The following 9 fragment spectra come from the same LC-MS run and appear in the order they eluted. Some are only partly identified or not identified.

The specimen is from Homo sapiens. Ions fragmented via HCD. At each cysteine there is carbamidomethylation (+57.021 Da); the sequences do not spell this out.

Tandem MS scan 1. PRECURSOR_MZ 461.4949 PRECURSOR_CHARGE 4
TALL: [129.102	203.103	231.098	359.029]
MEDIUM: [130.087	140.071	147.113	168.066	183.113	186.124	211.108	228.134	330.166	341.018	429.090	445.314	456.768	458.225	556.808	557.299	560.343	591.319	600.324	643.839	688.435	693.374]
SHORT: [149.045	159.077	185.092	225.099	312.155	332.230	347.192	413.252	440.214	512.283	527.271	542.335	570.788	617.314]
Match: TEVQVSSAESHKDLGKK
Certainty: very strong
Mass error: +1.2 ppm; Backbone bonds with an ion: 13 of 16; Residues the ladder does not order: T1-E2, A8-E9, G15-K16
Fragment ions:
ion	m/z
y1	147.113
y3	332.230
y4	445.314
y5	560.343
y6	688.435
y7(2+)	413.252
y8(2+)	456.768
y10(2+)	556.808
y11(2+)	600.324
y12(2+)	643.839
y13(2+)	693.374
b2	231.098
b3	330.166
b4	458.225
b5	557.299
y1-H2O	129.102
y1-NH3	130.087
y5-H2O	542.335
y9-H2O(2+)	512.283
y11-H2O(2+)	591.319
b3-H2O	312.155
b4-H2O	440.214
a2	203.103
internal-SA	159.077
internal-GK	186.124
internal-SH	225.099
internal-VQ	228.134

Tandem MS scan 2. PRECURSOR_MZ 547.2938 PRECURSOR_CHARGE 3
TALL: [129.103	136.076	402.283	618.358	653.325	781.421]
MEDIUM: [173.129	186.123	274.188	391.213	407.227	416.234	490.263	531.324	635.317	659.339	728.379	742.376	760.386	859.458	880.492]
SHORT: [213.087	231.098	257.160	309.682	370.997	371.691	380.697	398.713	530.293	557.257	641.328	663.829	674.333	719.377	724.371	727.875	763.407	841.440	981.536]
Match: GKKDTETVYSEVRK
Certainty: very strong
Mass error: +1.1 ppm; Backbone bonds with an ion: 9 of 13; Residues the ladder does not order: G1-K2, D4-T5, V12-K14
Fragment ions:
ion	m/z
y3	402.283
y4	531.324
y5	618.358
y5(2+)	309.682
y6	781.421
y6(2+)	391.213
y7	880.492
y8	981.536
y11(2+)	663.829
y12(2+)	727.875
b2	186.123
b5	530.293
b6	659.339
b7	760.386
b7(2+)	380.697
b8	859.458
y1-H2O	129.103
y4-H2O(2+)	257.160
y6-H2O	763.407
b6-H2O	641.328
b7-H2O	742.376
b7-H2O(2+)	371.691
b8-H2O	841.440
internal-TE-H2O	213.087
internal-TE	231.098
imm. Y	136.076
y12(2+) iso1	728.379

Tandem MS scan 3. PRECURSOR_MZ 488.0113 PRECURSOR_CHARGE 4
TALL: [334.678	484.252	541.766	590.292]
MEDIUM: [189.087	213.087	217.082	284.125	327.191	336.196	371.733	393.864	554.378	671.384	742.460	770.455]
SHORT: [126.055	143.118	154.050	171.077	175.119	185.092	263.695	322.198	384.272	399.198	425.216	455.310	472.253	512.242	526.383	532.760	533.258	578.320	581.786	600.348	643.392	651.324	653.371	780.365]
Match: SEVRKAVPDAVESRYSR
Certainty: very strong
Mass error: +1.8 ppm; Backbone bonds with an ion: 11 of 16; Residues the ladder does not order: S1-E2, V3-R4, A10-V11, S13-R14, Y15-S16
Fragment ions:
ion	m/z
y1	175.119
y3	425.216
y5(2+)	334.678
y6(2+)	399.198
y8(2+)	484.252
y9(2+)	541.766
y10(2+)	590.292
y10(3+)	393.864
y15(3+)	578.320
b2	217.082
b4	472.253
b5	600.348
b6	671.384
b6(2+)	336.196
b7	770.455
y5-NH3	651.324
y6-NH3	780.365
y9-H2O(2+)	532.760
y9-NH3(2+)	533.258
b6-H2O	653.371
b6-H2O(2+)	327.191
a2	189.087
a6	643.392
a7	742.460
internal-PD-CO	185.092
internal-PD	213.087
internal-PDA	284.125
internal-VRK	384.272
internal-VRKA	455.310

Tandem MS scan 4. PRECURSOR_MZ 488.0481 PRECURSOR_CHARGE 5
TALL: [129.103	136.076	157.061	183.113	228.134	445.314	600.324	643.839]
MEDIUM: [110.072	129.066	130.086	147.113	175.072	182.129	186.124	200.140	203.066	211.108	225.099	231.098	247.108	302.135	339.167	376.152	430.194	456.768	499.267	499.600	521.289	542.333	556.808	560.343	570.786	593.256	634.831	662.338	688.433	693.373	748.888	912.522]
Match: SDVQYTEVQVSSAESHKDLGKK as its M+1 isotope
Certainty: strong
Backbone bonds with an ion: 14 of 21; Residues the ladder does not order: S1-D2, T6-Q9, S15-H16, L19-K21
Fragment ions:
ion	m/z
y1	147.113
y4	445.314
y5	560.343
y6	688.433
y8	912.522
y8(2+)	456.768
y9(2+)	521.289
y10(2+)	556.808
y11(2+)	600.324
y12(2+)	643.839
y13(2+)	693.373
b2	203.066
b3	302.135
b4	430.194
b5	593.256
y1-H2O	129.103
y1-NH3	130.086
y5-H2O	542.333
y12-H2O(2+)	634.831
y14-NH3(2+)	748.888
a2	175.072
internal-GK	186.124
internal-VQ-CO	200.140
internal-SH	225.099
internal-VQ	228.134
internal-TE	231.098
imm. H	110.072
imm. Y	136.076

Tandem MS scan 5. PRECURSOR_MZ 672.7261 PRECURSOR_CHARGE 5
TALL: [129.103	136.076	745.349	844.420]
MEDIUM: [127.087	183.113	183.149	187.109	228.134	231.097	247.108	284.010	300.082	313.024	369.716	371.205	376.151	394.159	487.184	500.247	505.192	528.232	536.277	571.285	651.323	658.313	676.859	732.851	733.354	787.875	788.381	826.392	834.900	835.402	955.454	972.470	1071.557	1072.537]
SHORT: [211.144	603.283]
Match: AMKPIN(deam)DNKEPLNSDVQYTEVQVSSAESHK
Certainty: very weak
Lower-ranked matches: AMKPINDN(deam)KEPLNSDVQYTEVQVSSAESHK (very weak); AMKPINDNKEPLN(deam)SDVQYTEVQVSSAESHK (very weak)
Fragment ions (first sequence):
ion	m/z
y3	371.205
y4	500.247
y5	571.285
y6	658.313
y7	745.349
y8	844.420
y9	972.470
y10	1071.557
y10(2+)	536.277
y12(2+)	651.323
y13(2+)	732.851
b15(2+)	834.900
y1-H2O	129.103
y9-NH3	955.454
y14-H2O(2+)	787.875
internal-PI-CO	183.149
internal-VS	187.109
internal-PI	211.144
internal-LN	228.134
internal-TE	231.097
internal-YTE-H2O	376.151
internal-YTE	394.159
imm. Y	136.076
y13(2+) iso1	733.354
y14-H2O(2+) iso1	788.381
b15(2+) iso1	835.402

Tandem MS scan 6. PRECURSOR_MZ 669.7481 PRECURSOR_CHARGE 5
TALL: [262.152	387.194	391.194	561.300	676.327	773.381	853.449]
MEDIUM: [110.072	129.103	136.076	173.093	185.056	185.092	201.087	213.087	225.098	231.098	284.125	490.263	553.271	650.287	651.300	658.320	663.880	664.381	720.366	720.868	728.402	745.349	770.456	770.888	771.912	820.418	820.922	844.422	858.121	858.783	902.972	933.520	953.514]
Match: AESHKDLGKKDTETVYSEVRKAVPDAVESR
Certainty: strong
Mass error: +1.0 ppm; Backbone bonds with an ion: 14 of 29; Residues the ladder does not order: A1-E2, S3-K5, D6-E13, V19-V23, S29-R30
Fragment ions:
ion	m/z
y2	262.152
y3	391.194
y4	490.263
y5	561.300
y6	676.327
y7	773.381
y7(2+)	387.194
y12(2+)	663.880
y13(2+)	728.402
y14(2+)	771.912
y15(2+)	853.449
y17(2+)	953.514
b2	201.087
b5	553.271
b13(2+)	720.366
b14(2+)	770.888
b15(2+)	820.418
b23(3+)	858.121
y6-H2O	658.320
b6-H2O	650.287
a2	173.093
internal-PD-CO	185.092
internal-PD	213.087
internal-SH	225.098
internal-TE	231.098
internal-PDA	284.125
imm. H	110.072
imm. Y	136.076
y12(2+) iso1	664.381
b13(2+) iso1	720.868
b15(2+) iso1	820.922

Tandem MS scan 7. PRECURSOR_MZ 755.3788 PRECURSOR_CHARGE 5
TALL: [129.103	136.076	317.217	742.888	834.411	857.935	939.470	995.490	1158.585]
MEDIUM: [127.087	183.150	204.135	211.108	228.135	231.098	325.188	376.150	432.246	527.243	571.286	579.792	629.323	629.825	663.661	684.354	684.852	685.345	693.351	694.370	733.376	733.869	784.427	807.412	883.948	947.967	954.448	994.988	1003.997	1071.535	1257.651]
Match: AMKPINDNKEPLNSDVQYTEVQVSSAESHKDLGK as its M+1 isotope
Certainty: strong
Backbone bonds with an ion: 16 of 33; Residues the ladder does not order: A1-E10, P11-N13, S14-D15, S25-E27, S28-K30, G33-K34
Fragment ions:
ion	m/z
y2	204.135
y3	317.217
y4	432.246
y7	784.427
y10	1071.535
y11	1158.585
y11(2+)	579.792
y12	1257.651
y12(2+)	629.323
y13(2+)	693.351
y14(2+)	742.888
y15(2+)	807.412
y16(2+)	857.935
y17(2+)	939.470
b10(2+)	571.286
b13(2+)	733.376
b15(2+)	834.411
b16(2+)	883.948
b17(2+)	947.967
y1-H2O	129.103
y13-H2O(2+)	684.354
y13-NH3(2+)	684.852
y14-H2O(2+)	733.869
y18-NH3(2+)	994.988
b9-NH3	995.490
internal-IN	228.135
internal-TE	231.098
internal-PIN	325.188
internal-PLNSD	527.243
imm. Y	136.076
y12(2+) iso1	629.825

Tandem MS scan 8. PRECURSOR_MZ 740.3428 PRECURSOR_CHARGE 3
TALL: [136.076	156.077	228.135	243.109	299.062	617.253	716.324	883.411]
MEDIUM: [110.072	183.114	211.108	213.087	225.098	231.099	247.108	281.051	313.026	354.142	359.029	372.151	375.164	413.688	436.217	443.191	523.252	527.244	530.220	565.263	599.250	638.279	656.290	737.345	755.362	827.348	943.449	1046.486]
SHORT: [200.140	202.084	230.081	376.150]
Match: EPLNSDVQYTEVQVSSAESH
Certainty: very strong
Mass error: +1.8 ppm; Backbone bonds with an ion: 12 of 19; Residues the ladder does not order: E1-D6, T10-E11, V12-Q13
Fragment ions:
ion	m/z
y1	156.077
y2	243.109
y3	372.151
y4	443.191
y5	530.220
y6	617.253
y7	716.324
y9	943.449
b6	656.290
b7	755.362
b8	883.411
b9	1046.486
y2-H2O	225.098
y3-H2O	354.142
y6-H2O	599.250
y8-NH3	827.348
y8-H2O(2+)	413.688
b4-H2O	436.217
b5-H2O	523.252
b6-H2O	638.279
b7-H2O	737.345
internal-LN-CO	200.140
internal-NS	202.084
internal-TE-H2O	213.087
internal-LN	228.135
internal-TE	231.099
internal-PLNSD	527.244
imm. H	110.072
imm. Y	136.076

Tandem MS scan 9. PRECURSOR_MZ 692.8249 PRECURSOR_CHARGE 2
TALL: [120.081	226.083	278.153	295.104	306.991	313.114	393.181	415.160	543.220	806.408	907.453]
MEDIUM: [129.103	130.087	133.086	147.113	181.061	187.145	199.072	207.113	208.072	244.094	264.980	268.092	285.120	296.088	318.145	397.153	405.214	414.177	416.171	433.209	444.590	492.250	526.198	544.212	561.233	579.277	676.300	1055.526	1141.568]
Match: ENSFTINSVDMK
Certainty: very strong
Mass error: +0.9 ppm; Backbone bonds with an ion: 8 of 11; Residues the ladder does not order: E1-N2, S3-F4, I6-N7
Fragment ions:
ion	m/z
y1	147.113
y2	278.153
y3	393.181
y4	492.250
y5	579.277
y7	806.408
y8	907.453
b2	244.094
y1-H2O	129.103
y1-NH3	130.087
y6-NH3	676.300
b2-H2O	226.083
b3-H2O	313.114
b5-H2O	561.233
imm. F	120.081